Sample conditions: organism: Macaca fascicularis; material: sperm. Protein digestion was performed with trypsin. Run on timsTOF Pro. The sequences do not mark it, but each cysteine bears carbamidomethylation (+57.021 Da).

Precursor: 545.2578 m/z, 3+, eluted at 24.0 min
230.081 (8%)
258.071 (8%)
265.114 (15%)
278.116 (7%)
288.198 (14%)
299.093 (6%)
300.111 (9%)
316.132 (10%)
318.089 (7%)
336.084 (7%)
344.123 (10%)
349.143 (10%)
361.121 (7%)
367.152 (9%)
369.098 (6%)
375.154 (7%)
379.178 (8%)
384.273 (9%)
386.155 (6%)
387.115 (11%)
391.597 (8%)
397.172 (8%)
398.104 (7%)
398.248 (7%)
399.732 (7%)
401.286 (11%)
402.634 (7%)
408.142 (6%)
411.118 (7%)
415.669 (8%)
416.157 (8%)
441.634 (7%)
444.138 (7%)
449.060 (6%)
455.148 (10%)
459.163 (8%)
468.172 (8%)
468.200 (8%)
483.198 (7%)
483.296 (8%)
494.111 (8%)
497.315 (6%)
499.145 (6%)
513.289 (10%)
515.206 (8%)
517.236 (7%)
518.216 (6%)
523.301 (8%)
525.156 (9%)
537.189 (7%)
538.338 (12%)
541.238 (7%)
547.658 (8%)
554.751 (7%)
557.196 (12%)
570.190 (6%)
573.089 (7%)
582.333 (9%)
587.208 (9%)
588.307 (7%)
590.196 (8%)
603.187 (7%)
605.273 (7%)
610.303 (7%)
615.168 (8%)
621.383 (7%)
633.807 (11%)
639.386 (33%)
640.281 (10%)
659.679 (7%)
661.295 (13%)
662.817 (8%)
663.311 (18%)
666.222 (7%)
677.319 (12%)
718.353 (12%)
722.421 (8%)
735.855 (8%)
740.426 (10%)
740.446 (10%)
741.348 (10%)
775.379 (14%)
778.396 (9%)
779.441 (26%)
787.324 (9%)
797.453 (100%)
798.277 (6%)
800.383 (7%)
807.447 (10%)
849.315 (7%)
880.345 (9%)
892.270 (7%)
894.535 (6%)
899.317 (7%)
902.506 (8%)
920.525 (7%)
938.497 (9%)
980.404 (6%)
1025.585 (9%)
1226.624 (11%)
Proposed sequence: YEDSNN[Deamidated]LGTTHLLR, 70%; YEDSN[Deamidated]NLGTTHLLR, 25%
Precursor neutral mass: 1632.752 Da
Peak labels, taking the likeliest candidate: 265.11: a2, 288.20: y2, 401.29: y3, 408.14: b3, 513.29: y9^2, 538.34: y4, 621.38: y5-18, 639.39: y5, 662.82: y12-17^2, 722.42: y6-18, 735.86: y13^2, 740.45: y6, 779.44: y7-18, 797.45: y7, 1025.59: y9, 1226.62: y11